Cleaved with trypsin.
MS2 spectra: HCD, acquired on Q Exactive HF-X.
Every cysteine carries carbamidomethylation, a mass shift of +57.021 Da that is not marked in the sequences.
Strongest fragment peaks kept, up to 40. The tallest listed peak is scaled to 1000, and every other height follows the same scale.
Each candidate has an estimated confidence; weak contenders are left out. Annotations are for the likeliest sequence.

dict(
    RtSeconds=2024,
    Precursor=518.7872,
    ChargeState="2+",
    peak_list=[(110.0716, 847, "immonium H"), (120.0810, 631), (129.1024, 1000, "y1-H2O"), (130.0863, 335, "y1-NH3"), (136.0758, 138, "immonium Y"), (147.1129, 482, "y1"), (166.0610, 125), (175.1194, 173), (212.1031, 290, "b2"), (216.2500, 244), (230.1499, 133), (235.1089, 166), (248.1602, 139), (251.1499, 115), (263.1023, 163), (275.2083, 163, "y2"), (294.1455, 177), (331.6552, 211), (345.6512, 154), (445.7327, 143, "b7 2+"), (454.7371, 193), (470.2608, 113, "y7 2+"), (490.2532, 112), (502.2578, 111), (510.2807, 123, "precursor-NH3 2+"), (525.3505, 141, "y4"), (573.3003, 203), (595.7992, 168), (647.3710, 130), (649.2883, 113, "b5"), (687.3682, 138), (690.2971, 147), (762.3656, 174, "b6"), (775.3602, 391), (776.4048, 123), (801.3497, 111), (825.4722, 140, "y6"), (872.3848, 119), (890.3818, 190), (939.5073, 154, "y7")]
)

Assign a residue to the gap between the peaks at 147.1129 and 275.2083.
Gap of 128.0954 observed, consistent with residue mass 128.0950 for lysine (K).

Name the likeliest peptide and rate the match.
{"PNYHHLKK": "99%"}

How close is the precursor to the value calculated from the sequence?
We calculate m/z 518.7880, so the error is -1.5 ppm.

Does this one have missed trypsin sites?
1, namely after K7.

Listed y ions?
y1, y2, y4, y6 and y7.

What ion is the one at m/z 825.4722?
The signal at m/z 825.4722 corresponds to y6, namely the last 6 residues (YHHLKK), charge 1+.